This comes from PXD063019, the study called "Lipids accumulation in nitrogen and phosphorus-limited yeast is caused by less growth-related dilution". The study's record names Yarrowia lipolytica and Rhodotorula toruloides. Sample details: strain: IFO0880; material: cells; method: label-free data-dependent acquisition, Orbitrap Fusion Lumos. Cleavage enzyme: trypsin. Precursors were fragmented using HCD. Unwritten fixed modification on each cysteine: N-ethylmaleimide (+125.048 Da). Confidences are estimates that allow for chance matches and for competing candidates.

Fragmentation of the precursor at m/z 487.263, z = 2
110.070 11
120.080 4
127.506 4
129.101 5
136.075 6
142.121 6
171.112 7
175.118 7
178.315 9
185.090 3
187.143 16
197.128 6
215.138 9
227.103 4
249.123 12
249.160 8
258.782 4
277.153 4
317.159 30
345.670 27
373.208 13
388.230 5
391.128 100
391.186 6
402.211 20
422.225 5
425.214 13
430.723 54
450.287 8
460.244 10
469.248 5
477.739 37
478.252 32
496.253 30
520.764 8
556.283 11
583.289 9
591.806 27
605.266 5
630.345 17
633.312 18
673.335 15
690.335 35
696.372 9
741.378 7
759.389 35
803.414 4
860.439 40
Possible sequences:
- LGLGHAYSR (high)
Matched intensity: 44%
Bonds covered: 7 of 8
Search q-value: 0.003
Specificity: one end was not made by the enzyme
Residues whose order the peaks leave open: Y7-S8
Assigned peaks: 110.070: H immonium, 136.075: Y immonium, 171.112: b2, 175.118: y1, 317.159: y5 2+, 345.670: y6 2+, 402.211: y7 2+, 425.214: y3, 430.723: y8 2+, 478.252: precursor-H2O 2+, 496.253: y4, 633.312: y5, 690.335: y6, 803.414: y7, 860.439: y8